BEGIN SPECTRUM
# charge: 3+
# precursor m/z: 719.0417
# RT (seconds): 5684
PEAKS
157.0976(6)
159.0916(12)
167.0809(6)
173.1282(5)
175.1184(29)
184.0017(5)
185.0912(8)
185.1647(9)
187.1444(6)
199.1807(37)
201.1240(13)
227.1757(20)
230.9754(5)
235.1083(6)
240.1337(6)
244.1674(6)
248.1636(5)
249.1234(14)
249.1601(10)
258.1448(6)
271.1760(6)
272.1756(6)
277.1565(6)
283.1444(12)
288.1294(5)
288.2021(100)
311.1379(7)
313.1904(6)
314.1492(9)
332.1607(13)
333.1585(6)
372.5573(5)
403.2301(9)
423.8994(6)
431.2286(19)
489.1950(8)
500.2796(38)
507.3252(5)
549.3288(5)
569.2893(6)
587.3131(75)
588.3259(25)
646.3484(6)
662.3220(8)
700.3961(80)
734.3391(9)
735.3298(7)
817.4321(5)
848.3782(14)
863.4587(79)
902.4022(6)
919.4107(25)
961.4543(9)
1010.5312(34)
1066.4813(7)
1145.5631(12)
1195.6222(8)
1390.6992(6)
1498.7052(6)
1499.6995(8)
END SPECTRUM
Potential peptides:
- LLPSFVSSENAFYLSPDIR, 0.99
PTMs: none
Formula: C100H151N23O30
Monoisotopic mass: 2154.0997 Da
Error: +1.6 ppm
Matched intensity: 72%
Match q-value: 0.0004
Protein's organism: Homo sapiens
Precursor neutral mass: 2154.103 Da
Order not fixed by the main ion series: P3-V6, S7-E9, N10-A11
Peak labels: 175.1184 -> y1 +R, 288.2021 -> y2 +I, 403.2301 -> y3 +D, 500.2796 -> y4 +P, 587.3131 -> y5 +S, 700.3961 -> y6 +L, 863.4587 -> y7 +Y, 1010.5312 -> y8 +F, 1195.6222 -> y10 +NA, 1498.7052 -> y13 +SSE, 227.1757 -> b2 +LL, 1145.5631 -> b11, 271.1760 -> y2-NH3, 199.1807 -> a2, 157.0976 -> int PS-CO, 167.0809 -> int PS-H2O, 173.1282 -> int LS-CO, 185.0912 -> int PS, 201.1240 -> int LS, 235.1083 -> int SF, 249.1601 -> int YL-CO, 277.1565 -> int YL, 283.1444 -> int FY-CO, 311.1379 -> int FY, 314.1492 -> int PSF-H2O, 332.1607 -> int PSF, 431.2286 -> int PSFV, 1499.6995 -> y13 13C

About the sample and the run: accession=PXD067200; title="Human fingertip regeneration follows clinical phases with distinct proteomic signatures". Source organism: Homo sapiens. The sample: material: wound fluid; clinical group: fingertip amputation wound; treatment: silicone finger cap. Digestion enzyme: trypsin. The mass spectrometer was Q Exactive HF.